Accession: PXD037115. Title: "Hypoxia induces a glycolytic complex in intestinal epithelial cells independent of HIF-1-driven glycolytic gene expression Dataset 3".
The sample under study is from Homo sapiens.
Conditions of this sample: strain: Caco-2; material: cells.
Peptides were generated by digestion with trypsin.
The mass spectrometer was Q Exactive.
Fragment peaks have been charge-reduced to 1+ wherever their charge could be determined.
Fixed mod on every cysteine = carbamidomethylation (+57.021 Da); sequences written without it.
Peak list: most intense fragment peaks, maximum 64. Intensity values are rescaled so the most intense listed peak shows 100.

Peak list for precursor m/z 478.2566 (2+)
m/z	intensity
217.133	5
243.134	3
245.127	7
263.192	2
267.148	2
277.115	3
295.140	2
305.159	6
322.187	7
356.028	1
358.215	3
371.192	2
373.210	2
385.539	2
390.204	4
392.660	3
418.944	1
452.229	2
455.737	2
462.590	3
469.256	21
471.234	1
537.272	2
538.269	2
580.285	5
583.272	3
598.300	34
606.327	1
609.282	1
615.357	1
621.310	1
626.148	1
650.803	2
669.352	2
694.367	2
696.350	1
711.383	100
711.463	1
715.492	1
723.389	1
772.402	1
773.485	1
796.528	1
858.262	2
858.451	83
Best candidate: PFLEFFR, 99%
Molecular formula: C49H66N10O10; Intensity explained: 84%; Organism: Homo sapiens; Observed mass: 954.499 Da; Stretches of unproven order: F6-R7
Assigned peaks: 217.133 a2; 243.134 internal-LE; 245.127 b2; 305.159 y2-NH3; 322.187 y2; 358.215 b3; 390.204 internal-FLE; 452.229 y3-NH3; 469.256 y3; 537.272 internal-FLEF; 580.285 y4-H2O; 598.300 y4; 711.383 y5; 858.451 y6